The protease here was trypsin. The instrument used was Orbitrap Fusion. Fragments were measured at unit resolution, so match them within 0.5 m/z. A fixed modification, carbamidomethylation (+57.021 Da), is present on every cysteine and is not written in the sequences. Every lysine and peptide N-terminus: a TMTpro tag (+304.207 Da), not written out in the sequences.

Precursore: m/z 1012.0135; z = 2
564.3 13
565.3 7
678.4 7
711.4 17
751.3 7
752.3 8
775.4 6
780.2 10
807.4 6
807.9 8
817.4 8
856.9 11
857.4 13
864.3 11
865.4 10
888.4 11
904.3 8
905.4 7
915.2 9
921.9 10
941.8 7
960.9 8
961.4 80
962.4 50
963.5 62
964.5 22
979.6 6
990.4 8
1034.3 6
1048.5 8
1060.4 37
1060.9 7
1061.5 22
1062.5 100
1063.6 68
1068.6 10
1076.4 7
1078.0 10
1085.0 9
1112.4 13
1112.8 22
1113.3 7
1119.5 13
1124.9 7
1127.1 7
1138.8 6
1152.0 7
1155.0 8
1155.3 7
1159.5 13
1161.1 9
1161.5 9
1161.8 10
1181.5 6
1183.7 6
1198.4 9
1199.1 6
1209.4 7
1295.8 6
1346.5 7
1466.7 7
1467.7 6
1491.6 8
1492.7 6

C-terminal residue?
Tyrosine (Y).

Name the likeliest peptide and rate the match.
ASSQWVVGPSYFVEY
Reliability: near certain, 99%

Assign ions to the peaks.
y6: 807.4
y7: 904.3
y8: 961.4
y9: 1060.4
y10: 1159.5
b4: 678.4
b5: 864.3
b6: 963.5
b7: 1062.5
b8: 1119.5
b11: 1466.7
y8 isotope: 962.4
b6 isotope: 964.5
b7 isotope: 1063.6
b11 isotope: 1467.7

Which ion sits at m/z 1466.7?
The ion b11 accounts for m/z 1466.7: the first 11 residues (ASSQWVVGPSY), charge 1+.

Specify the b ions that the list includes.
b4, b5, b6, b7, b8 and b11.

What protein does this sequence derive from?
Fetuin B (FETUB, F6ZZW1), residues 195 to 209 (other genes whose proteins hold it: 1).

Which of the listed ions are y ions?
y6, y7, y8, y9 and y10.